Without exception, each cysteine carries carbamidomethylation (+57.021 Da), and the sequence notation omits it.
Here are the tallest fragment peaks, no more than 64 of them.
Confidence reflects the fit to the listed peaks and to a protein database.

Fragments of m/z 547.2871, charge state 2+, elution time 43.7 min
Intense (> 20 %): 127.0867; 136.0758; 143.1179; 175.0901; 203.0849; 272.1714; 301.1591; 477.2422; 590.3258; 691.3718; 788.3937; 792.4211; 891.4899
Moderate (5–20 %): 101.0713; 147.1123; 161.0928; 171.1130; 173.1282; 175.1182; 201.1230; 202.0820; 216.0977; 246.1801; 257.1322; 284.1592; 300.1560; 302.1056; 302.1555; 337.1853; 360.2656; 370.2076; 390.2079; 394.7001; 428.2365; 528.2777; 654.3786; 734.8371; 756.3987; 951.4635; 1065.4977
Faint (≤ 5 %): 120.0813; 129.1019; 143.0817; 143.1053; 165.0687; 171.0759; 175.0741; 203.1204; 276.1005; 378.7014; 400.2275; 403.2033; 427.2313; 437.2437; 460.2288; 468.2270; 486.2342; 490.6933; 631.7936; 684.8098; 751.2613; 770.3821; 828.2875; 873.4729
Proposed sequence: AMVTTISNTR
Probability correct: 0.99
Other possibilities: none in contention
Precursor mass error: -0.1 ppm
Bonds covered: 7 of 9
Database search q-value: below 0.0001
Taxon: Liquorilactobacillus hordei
Precursor neutral mass: 1092.560 Da
Peak labels: 175.1182 y1, 390.2079 y3, 477.2422 y4, 590.3258 y5, 691.3718 y6, 792.4211 y7, 891.4899 y8, 203.0849 b2, 302.1555 b3, 403.2033 b4, 337.1853 y6-H2O^2+, 873.4729 y8-H2O, 437.2437 y8-H2O^2+, 486.2342 b5-H2O, 175.0901 a2, 173.1282 int. VT-CO, 201.1230 int. VT, 202.0820 int. SN, 216.0977 int. NT

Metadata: Conditions of this sample: organism: Liquorilactobacillus hordei; strain: TMW 1.1822; material: whole culture cells; treatment: none (single culture); time: 10 hour; medium: water kefir medium. Cleavage enzyme: trypsin. Spectra were recorded on Q Exactive HF using HCD fragmentation.